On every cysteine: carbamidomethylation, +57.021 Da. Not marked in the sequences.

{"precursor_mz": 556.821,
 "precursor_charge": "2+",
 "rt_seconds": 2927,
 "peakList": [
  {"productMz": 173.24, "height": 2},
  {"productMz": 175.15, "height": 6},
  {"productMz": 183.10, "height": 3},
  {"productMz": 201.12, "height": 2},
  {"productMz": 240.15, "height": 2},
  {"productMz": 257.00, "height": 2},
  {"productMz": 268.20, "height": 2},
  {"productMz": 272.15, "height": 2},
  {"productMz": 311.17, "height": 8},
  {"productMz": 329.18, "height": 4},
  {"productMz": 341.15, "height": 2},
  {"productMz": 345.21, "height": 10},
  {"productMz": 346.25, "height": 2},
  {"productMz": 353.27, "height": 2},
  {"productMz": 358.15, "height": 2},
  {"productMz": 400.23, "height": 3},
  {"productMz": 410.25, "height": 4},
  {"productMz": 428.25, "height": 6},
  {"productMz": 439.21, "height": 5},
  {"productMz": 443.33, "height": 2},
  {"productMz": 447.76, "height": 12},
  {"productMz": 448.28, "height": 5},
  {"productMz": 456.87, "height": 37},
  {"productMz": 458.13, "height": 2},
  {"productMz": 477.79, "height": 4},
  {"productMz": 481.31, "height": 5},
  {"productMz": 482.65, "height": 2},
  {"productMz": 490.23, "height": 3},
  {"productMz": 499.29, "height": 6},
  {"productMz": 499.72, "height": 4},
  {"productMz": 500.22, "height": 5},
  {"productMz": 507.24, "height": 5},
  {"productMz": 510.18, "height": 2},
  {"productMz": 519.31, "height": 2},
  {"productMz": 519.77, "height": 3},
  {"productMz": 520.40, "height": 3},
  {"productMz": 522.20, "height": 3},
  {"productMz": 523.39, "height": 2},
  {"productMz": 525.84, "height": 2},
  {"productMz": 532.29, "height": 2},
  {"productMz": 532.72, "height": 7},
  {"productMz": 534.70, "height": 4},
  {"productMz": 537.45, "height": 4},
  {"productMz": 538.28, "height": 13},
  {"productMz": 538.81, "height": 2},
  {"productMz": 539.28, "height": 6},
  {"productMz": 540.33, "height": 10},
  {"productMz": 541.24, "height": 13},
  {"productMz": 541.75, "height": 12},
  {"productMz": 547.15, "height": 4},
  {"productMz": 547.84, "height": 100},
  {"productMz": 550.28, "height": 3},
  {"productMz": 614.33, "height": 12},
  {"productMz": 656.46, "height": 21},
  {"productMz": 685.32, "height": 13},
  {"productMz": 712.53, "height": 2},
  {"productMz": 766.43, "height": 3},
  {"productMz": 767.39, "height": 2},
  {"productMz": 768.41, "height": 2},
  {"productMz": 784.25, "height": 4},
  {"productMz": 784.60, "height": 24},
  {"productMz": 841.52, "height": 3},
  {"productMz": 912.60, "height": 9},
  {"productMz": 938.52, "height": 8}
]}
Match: VTQQTPLGIR [almost certain, 99%]
Modifications: none
Bonds covered: 5 of 9
From protein: Uncharacterized protein (AB1Y20_016604, A0AB34ID77)
Residues: 193-202
Organism: Prymnesium parvum
Observed mass: 1111.627 Da
Labelled peaks:
  173.24 a2
  175.15 y1
  183.10 b2-H2O
  201.12 b2
  311.17 b3-H2O
  329.18 b3
  345.21 y3
  439.21 b4-H2O
  447.76 y8-H2O(2+)
  456.87 y8(2+)
  538.28 y5-NH3
  540.33 b5-H2O
  541.24 b5-NH3
  547.84 precursor-H2O(2+)
  656.46 y6
  766.43 y7-H2O
  768.41 b7
  784.60 y7
  912.60 y8
  938.52 b9

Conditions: Biological source: Prymnesium parvum. Experimental condition: strain: 12B1; material: lyophilized cell pellet; extract: tryptic peptides (urea/SDS lysate). Proteolysis: trypsin. Instrument: Orbitrap Fusion (fragmentation by CID). Fragment tolerance: 0.5 m/z.